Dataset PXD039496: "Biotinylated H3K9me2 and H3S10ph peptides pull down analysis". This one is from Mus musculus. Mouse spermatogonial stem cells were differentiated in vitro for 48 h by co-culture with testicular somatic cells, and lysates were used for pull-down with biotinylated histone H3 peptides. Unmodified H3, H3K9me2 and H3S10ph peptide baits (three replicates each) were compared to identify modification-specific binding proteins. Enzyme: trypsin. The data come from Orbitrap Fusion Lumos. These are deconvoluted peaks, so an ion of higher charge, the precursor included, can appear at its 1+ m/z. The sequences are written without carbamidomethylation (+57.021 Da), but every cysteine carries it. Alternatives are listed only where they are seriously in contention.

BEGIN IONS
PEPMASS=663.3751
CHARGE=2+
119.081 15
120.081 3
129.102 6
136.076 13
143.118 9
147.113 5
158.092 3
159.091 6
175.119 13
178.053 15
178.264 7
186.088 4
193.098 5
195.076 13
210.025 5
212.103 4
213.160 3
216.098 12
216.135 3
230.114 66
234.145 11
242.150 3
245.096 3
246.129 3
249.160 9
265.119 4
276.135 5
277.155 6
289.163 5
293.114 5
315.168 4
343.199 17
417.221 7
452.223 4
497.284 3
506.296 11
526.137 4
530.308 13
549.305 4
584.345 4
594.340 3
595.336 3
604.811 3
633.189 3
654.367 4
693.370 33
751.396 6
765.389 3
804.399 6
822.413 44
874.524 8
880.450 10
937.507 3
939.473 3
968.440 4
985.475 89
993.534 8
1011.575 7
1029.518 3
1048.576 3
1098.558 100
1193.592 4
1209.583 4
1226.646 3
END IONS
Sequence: SQVHSVLELVSK (very likely, 90%)
Modifications: none | Molecular formula: C58H100N16O19 | Calculated mass: 1324.7351 Da | Precursor mass error: +0.4 ppm | Bonds covered: 7 of 11 | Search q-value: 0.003 | From protein: F-box/LRR-repeat protein 6 (Fbxl6, Q9QXW0) | Position in protein: 198-209 | Residues the ladder does not order: S1-Q2, S5-E8
Peak labels: y1-H2O 129.102, y1 147.113, b2 216.098, y2-H2O 216.135, y2 234.145, b3 315.168, b4 452.223, y9-H2O 2+ 497.284, y9 2+ 506.296, precursor-H2O 2+ 654.367, y8 874.524, b8 880.450, b9 993.534, y9 1011.575